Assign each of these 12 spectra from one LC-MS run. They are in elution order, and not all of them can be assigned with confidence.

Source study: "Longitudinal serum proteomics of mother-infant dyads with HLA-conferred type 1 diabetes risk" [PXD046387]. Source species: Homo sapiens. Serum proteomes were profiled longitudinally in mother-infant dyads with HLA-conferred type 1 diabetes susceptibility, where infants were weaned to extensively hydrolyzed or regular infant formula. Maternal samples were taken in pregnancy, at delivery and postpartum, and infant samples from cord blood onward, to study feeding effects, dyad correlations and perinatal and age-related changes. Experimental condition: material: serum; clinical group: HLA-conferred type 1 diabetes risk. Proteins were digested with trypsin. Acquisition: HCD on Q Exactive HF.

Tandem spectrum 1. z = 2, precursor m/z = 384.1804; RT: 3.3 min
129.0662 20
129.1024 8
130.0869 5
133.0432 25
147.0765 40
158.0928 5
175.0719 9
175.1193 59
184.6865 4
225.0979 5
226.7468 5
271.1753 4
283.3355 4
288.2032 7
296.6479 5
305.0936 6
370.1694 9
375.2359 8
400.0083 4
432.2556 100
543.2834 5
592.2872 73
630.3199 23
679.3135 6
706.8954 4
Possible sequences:
- SSC[Carbamidomethyl]GSLR isolated at M+1 (confidence 99%)
Formula: C28H51N11O12S
Cleavages seen: 6 of 6
Protein's organism: Homo sapiens
Annotated peaks:
133.0432	C(cam) immonium
147.0765	a2
158.0928	y1-NH3
175.0719	b2
175.1193	y1
271.1753	y2-NH3
288.2032	y2
296.6479	y5^2
305.0936	int(SC[Carbamidomethyl]G)
375.2359	y3
432.2556	y4
592.2872	y5
679.3135	y6

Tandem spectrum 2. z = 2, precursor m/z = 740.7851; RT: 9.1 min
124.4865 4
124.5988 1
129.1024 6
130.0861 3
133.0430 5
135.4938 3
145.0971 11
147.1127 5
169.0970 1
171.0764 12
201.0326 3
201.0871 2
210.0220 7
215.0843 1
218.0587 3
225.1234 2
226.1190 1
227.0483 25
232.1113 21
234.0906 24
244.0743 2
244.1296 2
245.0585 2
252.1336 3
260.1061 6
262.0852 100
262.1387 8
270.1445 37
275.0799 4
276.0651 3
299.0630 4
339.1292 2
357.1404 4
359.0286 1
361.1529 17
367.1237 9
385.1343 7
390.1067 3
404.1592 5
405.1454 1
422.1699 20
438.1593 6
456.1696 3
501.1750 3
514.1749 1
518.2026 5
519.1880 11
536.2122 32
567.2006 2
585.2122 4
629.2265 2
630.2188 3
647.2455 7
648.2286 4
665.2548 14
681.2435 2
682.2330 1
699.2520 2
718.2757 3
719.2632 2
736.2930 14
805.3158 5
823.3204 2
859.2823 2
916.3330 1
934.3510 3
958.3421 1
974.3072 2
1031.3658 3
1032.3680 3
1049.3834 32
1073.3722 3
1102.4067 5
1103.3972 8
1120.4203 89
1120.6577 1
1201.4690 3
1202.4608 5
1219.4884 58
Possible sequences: none found

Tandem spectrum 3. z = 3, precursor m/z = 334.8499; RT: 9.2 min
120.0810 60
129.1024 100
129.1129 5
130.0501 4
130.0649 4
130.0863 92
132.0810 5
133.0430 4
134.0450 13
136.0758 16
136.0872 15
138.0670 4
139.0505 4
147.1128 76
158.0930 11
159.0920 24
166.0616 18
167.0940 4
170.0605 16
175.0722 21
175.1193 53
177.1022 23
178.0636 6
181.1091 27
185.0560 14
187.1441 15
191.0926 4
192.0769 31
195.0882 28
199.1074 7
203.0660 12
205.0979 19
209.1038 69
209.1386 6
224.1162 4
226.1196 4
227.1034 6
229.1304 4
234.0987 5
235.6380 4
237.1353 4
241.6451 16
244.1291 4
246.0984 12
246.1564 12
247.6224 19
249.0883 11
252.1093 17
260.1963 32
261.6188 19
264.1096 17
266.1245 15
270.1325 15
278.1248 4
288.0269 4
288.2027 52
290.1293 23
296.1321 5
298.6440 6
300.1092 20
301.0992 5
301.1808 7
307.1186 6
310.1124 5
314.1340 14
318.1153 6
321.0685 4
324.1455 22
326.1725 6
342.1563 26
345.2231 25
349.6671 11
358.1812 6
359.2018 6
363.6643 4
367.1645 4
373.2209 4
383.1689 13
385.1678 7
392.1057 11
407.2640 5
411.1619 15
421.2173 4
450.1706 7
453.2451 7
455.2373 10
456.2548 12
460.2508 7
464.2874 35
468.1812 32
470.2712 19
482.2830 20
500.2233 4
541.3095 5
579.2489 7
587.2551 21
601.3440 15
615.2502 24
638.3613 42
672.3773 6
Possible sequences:
- KDSAHGFLK (confidence 99%)
Formula: C45H71N13O13
Cleavages seen: 7 of 8
Protein's organism: Homo sapiens
Annotated peaks:
120.0810	F immonium
129.1024	y1-H2O
130.0863	y1-NH3
147.1128	y1
226.1196	b2-H2O
227.1034	b2-NH3
244.1291	b2
260.1963	y2
261.6188	b5-NH3^2
266.1245	int(AHG)
270.1325	b5^2
290.1293	b6-NH3^2
298.6440	b6^2
301.1808	y5^2
314.1340	b3-NH3
342.1563	int(HGF)
363.6643	b7-NH3^2
385.1678	b4-NH3
407.2640	y3
411.1619	int(DSAH)
455.2373	int(HGFL)
464.2874	y4
579.2489	b6-NH3
601.3440	y5
672.3773	y6

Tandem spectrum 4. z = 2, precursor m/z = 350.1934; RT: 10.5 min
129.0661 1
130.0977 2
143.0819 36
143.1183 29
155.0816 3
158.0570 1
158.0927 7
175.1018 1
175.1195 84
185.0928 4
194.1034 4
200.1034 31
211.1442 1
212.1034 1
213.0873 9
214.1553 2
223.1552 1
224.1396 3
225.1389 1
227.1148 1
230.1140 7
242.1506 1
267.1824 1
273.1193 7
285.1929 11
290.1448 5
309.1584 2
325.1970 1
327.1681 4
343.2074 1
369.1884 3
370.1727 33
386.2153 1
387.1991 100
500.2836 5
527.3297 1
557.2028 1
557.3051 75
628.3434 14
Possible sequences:
- AATT[Dehydrated]PTR (confidence 40%)
- AAT[Dehydrated]TPTR (confidence 30%)
- AATTPT[Dehydrated]R (confidence 15%)
Protein's organism: Homo sapiens
Annotated peaks (best match):
143.0819	b2
158.0927	y1-NH3
175.1195	y1
185.0928	int(TT[Dehydrated])
309.1584	b4-H2O
327.1681	b4
557.3051	y5
628.3434	y6

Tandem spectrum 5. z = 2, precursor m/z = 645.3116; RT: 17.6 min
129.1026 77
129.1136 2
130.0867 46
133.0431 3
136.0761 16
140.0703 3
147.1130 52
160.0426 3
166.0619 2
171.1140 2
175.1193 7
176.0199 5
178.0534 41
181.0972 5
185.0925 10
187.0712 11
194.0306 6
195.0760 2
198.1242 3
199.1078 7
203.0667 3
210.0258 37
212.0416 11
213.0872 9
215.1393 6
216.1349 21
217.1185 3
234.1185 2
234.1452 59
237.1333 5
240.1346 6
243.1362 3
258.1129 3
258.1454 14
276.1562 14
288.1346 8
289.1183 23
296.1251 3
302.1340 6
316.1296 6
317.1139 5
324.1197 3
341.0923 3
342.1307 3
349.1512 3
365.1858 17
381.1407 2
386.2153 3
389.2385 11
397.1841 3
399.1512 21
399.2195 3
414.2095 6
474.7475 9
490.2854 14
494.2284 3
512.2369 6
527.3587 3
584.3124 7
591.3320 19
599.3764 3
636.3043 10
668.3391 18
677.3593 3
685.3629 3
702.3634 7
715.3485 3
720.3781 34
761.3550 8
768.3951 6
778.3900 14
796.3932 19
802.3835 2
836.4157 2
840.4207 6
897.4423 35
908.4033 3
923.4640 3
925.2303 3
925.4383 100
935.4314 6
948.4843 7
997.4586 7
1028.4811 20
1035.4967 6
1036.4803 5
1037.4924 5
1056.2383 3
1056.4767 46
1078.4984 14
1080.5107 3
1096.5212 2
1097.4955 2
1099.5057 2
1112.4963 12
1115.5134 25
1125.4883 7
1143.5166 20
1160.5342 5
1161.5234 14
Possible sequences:
- [Glu->pyro-Glu]-ETEGLRQEMSK (confidence 70%)
Annotated peaks:
129.1026	y1-H2O
129.1136	R immonium
130.0867	y1-NH3
147.1130	y1
171.1140	int(GL)
185.0925	a2
187.0712	int(EG)
195.0760	b2-H2O
213.0872	b2
216.1349	y2-H2O
217.1185	y2-NH3
234.1452	y2
324.1197	b3-H2O
342.1307	b3
365.1858	y3
381.1407	b4-H2O
399.1512	b4
414.2095	int(RQE)
474.7475	y8^2
494.2284	y4
512.2369	b5
636.3043	p-H2O^2
668.3391	b6
761.3550	y6-NH3
778.3900	y6
796.3932	b7
897.4423	a8
908.4033	b8-NH3
925.4383	b8
948.4843	y8
1028.4811	a9
1056.4767	b9
1115.5134	a10
1125.4883	b10-H2O
1143.5166	b10

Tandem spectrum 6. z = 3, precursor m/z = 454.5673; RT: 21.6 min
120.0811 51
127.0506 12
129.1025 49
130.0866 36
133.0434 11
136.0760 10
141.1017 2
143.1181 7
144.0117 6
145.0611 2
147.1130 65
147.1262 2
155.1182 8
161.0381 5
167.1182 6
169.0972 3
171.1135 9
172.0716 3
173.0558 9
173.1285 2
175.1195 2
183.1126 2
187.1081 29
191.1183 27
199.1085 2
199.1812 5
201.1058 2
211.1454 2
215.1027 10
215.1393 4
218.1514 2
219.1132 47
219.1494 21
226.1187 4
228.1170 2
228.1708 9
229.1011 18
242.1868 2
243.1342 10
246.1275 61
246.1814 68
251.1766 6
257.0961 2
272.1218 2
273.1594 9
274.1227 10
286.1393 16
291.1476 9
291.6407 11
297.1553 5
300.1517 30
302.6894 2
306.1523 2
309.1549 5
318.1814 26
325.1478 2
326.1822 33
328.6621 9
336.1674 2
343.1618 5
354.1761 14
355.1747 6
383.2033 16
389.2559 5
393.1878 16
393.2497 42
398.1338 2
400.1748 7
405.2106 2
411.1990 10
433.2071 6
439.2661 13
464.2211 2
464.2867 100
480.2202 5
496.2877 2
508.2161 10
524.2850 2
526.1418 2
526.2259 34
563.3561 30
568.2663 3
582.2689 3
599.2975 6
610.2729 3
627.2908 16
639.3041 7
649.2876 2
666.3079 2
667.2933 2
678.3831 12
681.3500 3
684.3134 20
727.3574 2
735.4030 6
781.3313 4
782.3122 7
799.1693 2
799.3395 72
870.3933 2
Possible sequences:
- C[Carbamidomethyl]LKD[Dehydrated]GAGDVAFVK (confidence 85%)
Formula: C60H96N16O18S
Cleavages seen: 8 of 12
Protein's organism: Homo sapiens
Annotated peaks:
120.0811	F immonium
129.1025	y1-H2O
130.0866	y1-NH3
133.0434	a1
143.1181	int(VA-CO)
145.0611	int(GD-CO)
147.1130	y1
171.1135	int(VA)
173.0558	int(GD)
187.1081	int(DV-CO)
191.1183	int(AF-CO)
215.1027	int(DV)
219.1132	int(AF)
226.1187	int(KD[Dehydrated])
228.1708	y2-H2O
242.1868	int(LK)
246.1275	a2
246.1814	y2
272.1218	int(GDV)
274.1227	b2
286.1393	int(DVA)
318.1814	int(VAF)
343.1618	int(AGDV)
354.1761	int(KD[Dehydrated]GA)
393.2497	y3
400.1748	b8^2
433.2071	int(DVAF)
464.2867	y4
563.3561	y5
599.2975	a6
627.2908	b6
666.3079	b7-H2O
667.2933	b7-NH3
678.3831	y6
681.3500	p^2
684.3134	b7
735.4030	y7
781.3313	b8-H2O
782.3122	b8-NH3
799.3395	b8

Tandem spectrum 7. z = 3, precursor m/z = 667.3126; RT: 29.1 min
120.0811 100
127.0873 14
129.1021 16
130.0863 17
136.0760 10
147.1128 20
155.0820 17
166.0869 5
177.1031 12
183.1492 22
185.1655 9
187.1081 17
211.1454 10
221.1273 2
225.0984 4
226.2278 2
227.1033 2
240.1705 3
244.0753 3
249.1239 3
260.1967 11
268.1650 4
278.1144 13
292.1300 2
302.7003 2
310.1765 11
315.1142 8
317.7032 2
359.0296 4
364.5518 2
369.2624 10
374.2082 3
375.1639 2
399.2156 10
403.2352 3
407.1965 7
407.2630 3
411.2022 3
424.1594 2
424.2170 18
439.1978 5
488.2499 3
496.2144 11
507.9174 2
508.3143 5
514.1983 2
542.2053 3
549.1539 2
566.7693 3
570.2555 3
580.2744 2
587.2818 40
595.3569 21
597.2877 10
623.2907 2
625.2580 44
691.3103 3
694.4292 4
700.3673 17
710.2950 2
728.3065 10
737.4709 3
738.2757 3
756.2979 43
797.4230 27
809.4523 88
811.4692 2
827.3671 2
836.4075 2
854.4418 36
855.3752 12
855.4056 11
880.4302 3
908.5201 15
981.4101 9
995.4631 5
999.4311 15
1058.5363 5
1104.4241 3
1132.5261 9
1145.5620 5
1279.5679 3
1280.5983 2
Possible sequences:
- DVSHGEMVSGFGPIYNYK (confidence 99%)
Formula: C90H130N22O28S
Cleavages seen: 14 of 17
Protein's organism: Homo sapiens
Annotated peaks:
120.0811	F immonium
127.0873	int(GP-CO)
129.1021	y1-H2O
130.0863	y1-NH3
136.0760	Y immonium
147.1128	y1
155.0820	int(GP)
183.1492	int(PI-CO)
187.1081	a2
211.1454	int(PI)
225.0984	int(SH)
268.1650	int(GPI)
278.1144	int(YN)
292.1300	int(SGF)
310.1765	y2
374.2082	int(PIY)
399.2156	y6^2
407.1965	y3-NH3
411.2022	a4
424.2170	y3
439.1978	b4
488.2499	int(PIYN)
496.2144	b5
570.2555	y4-NH3
587.2818	y4
625.2580	b6
700.3673	y5
728.3065	a7
756.2979	b7
797.4230	y6
827.3671	a8
854.4418	y7
855.3752	b8
981.4101	b10-H2O
999.4311	b10
1058.5363	y9
1145.5620	y10

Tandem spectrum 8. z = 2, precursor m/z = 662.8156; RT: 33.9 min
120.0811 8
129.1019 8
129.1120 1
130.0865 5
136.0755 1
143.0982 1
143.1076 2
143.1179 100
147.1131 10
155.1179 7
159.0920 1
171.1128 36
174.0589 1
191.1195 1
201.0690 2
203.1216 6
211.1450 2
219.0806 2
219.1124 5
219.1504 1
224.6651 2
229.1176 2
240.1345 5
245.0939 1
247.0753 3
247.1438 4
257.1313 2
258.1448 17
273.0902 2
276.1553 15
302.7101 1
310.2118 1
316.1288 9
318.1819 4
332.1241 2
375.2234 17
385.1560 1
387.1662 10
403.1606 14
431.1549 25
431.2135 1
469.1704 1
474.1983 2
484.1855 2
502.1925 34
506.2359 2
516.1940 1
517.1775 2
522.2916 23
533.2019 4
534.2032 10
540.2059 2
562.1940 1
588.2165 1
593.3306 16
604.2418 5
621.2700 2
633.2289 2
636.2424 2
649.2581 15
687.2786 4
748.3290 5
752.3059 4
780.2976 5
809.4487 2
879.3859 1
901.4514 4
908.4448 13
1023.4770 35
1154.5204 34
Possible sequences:
- AVMDD[Dehydrated]FAAFVEK (confidence 85%)
Formula: C61H89N13O18S
Cleavages seen: 8 of 11
Protein's organism: Homo sapiens
Annotated peaks:
120.0811	F immonium
129.1019	y1-H2O
130.0865	y1-NH3
143.1179	a2
147.1131	y1
171.1128	b2
191.1195	int(FA-CO)
219.0806	int(MD-CO)
219.1124	int(FA)
219.1504	int(FV-CO)
229.1176	int(VE)
245.0939	int(D[Dehydrated]F)
247.0753	int(MD)
247.1438	int(FV)
258.1448	y2-H2O
276.1553	y2
316.1288	int(D[Dehydrated]FA)
318.1819	int(AFV)
375.2234	y3
387.1662	int(D[Dehydrated]FAA)
431.1549	int(DD[Dehydrated]FA)
522.2916	y4
593.3306	y5
908.4448	y8
1023.4770	y9
1154.5204	y10

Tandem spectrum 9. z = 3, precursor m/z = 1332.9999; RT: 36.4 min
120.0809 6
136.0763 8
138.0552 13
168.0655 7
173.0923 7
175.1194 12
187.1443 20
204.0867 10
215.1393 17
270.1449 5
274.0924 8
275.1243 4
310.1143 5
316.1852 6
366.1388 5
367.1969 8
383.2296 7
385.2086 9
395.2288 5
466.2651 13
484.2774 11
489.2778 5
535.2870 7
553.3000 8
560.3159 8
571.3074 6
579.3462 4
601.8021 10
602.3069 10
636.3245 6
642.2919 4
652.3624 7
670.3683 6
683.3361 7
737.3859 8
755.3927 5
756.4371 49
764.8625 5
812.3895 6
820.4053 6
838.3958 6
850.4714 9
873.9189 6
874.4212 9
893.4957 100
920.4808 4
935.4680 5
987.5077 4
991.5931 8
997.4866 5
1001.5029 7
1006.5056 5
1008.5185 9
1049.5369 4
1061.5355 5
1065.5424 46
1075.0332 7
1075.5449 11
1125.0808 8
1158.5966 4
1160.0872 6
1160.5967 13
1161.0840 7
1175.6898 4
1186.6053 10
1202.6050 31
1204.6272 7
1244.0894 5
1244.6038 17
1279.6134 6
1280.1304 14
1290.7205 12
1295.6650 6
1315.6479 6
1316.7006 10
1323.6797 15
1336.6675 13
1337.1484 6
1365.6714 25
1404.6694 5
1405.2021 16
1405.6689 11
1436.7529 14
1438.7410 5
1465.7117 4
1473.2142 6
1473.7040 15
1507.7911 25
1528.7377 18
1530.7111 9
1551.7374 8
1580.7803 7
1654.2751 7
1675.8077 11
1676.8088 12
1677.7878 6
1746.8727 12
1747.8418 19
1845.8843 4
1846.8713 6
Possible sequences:
- TLTSVSVFVDHHLAPSFYFVAFYYHGDHPVANSLR isolated at M+3 (confidence 99%)
Formula: C189H265N47O50
Cleavages seen: 23 of 34
Annotated peaks:
120.0809	F immonium
136.0763	Y immonium
175.1194	y1
187.1443	a2
215.1393	b2
275.1243	int(HH)
310.1143	int(HGD)
316.1852	b3
385.2086	b4-H2O
484.2774	b5-H2O
489.2778	y4
560.3159	y5
571.3074	b6-H2O
601.8021	y11^2
602.3069	y11^2 M+1
642.2919	int(PSFYF)
670.3683	b7-H2O
683.3361	y12^2
756.4371	y7
764.8625	y13^2
838.3958	y14^2
873.9189	y15^2
874.4212	y15^2 M+1
893.4957	y8
1001.5029	b18^2
1008.5185	y9
1049.5369	b10
1065.5424	y10
1075.0332	b19^2
1160.0872	b21^2
1160.5967	b21^2 M+1
1186.6053	b11
1202.6050	y11
1244.0894	y21^2
1279.6134	y22^2
1295.6650	a12
1323.6797	b12
1365.6714	y12
1404.6694	y24^2
1436.7529	b13
1473.2142	y25^2
1473.7040	y25^2 M+1
1507.7911	b14
1528.7377	y13
1530.7111	y26^2
1675.8077	y14
1676.8088	y14 M+1
1746.8727	y30^2
1845.8843	y16

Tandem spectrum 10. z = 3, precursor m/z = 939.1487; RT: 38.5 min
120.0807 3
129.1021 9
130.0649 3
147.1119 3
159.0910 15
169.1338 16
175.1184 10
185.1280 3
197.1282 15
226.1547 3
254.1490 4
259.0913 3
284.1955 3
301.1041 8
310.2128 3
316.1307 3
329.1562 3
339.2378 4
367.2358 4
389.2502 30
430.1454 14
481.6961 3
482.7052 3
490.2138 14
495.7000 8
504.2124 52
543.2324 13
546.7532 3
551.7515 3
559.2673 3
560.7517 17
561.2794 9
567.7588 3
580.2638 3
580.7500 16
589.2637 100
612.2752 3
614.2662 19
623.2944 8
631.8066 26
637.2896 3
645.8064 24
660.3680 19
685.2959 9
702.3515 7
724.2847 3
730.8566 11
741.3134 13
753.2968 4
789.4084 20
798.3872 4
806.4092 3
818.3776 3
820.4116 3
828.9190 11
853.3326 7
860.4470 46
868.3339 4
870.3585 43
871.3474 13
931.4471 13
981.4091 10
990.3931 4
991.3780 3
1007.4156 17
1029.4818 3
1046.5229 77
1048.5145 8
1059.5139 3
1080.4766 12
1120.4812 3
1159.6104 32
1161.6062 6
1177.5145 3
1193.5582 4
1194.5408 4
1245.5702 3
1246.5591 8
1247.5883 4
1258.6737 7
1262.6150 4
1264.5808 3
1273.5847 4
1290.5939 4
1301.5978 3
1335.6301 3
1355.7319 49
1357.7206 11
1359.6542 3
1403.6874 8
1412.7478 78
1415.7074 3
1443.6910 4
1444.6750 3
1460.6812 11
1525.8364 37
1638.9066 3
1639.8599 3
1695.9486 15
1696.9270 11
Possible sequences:
- [Carbamyl]-ERGPEEEHLGILGPVIWAEVGDTIR (confidence 65%)
Annotated peaks:
159.0910	W immonium
169.1338	int(PV-CO)
175.1184	y1
197.1282	int(PV)
254.1490	int(GPV)
259.0913	int(EE)
284.1955	int(LGI)
310.2128	int(PVI)
329.1562	b2
367.2358	int(LGPV)
389.2502	y3
495.7000	b8-NH3^2
504.2124	b8^2
551.7515	b9-H2O^2
560.7517	b9^2
580.2638	b10-H2O^2
580.7500	b10-NH3^2
589.2637	b10^2
612.2752	b5
637.2896	b11-NH3^2
645.8064	b11^2
660.3680	y6
702.3515	b12^2
724.2847	b6-NH3
730.8566	b13^2
741.3134	b6
789.4084	y7
820.4116	b15-NH3^2
828.9190	b15^2
853.3326	b7-NH3
860.4470	y8
870.3585	b7
990.3931	b8-NH3
1007.4156	b8
1046.5229	y9
1159.6104	y10
1177.5145	b10
1258.6737	y11
1262.6150	a11
1273.5847	b11-NH3
1290.5939	b11
1355.7319	y12
1403.6874	b12
1412.7478	y13
1443.6910	b13-NH3
1525.8364	y14
1638.9066	y15
1695.9486	y16

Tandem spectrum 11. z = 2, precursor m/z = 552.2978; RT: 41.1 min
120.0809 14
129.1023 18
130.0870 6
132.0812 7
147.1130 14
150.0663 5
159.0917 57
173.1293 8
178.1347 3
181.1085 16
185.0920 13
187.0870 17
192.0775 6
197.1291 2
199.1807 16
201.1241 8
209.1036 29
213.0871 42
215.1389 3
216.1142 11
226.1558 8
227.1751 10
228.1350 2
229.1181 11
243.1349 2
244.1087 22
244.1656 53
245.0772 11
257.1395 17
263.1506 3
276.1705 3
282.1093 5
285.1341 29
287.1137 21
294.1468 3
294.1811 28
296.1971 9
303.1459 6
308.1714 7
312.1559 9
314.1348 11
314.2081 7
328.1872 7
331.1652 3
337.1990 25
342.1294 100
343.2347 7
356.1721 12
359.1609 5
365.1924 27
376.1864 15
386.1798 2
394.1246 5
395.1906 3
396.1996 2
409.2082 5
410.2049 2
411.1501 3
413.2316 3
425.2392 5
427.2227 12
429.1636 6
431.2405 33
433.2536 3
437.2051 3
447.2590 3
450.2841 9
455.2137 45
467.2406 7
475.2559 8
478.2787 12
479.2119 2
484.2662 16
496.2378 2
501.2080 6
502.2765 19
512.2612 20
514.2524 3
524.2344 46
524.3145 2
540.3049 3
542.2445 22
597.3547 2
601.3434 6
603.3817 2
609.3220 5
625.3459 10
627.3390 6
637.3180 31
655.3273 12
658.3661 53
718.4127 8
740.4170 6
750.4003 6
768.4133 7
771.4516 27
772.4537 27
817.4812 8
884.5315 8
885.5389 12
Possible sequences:
- [Carbamyl]-GWVDLFVPK (confidence 75%)
Annotated peaks:
120.0809	F immonium
129.1023	y1-H2O
130.0870	y1-NH3
147.1130	y1
159.0917	W immonium
226.1558	y2-H2O
244.1656	y2
287.1137	b2
343.2347	y3
386.1798	b3
501.2080	b4
502.2765	y8^2
603.3817	y5
718.4127	y6
817.4812	y7

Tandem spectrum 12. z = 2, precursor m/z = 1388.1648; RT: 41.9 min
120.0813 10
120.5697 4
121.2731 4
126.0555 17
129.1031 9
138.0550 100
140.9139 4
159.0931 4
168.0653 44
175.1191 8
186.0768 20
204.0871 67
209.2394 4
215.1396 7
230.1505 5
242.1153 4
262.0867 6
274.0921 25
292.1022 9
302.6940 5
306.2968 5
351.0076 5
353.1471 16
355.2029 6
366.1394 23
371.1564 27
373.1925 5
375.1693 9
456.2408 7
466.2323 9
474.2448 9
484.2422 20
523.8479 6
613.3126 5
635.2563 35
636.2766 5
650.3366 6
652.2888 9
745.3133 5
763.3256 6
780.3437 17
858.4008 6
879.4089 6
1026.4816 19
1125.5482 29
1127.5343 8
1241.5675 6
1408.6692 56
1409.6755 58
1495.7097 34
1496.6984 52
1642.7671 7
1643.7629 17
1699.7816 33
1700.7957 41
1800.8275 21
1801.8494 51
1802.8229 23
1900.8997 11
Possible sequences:
- ESATITC[Carbamidomethyl]LVTGFSPADVFVQW[Oxidation]M[Oxidation]QR (confidence 75%)
Annotated peaks:
120.0813	F immonium
159.0931	W immonium
175.1191	y1
371.1564	b4-H2O
373.1925	int(C[Carbamidomethyl]LV)
375.1693	int(ITC[Carbamidomethyl])
484.2422	b5-H2O
635.2563	y4-NH3
652.2888	y4
745.3133	b7-H2O
763.3256	b7
780.3437	y5
858.4008	b8-H2O
879.4089	y6
1026.4816	y7
1125.5482	y8
1408.6692	y11
1409.6755	y11 M+1
1495.7097	y12
1642.7671	y13
1699.7816	y14
1700.7957	y14 M+1
1800.8275	y15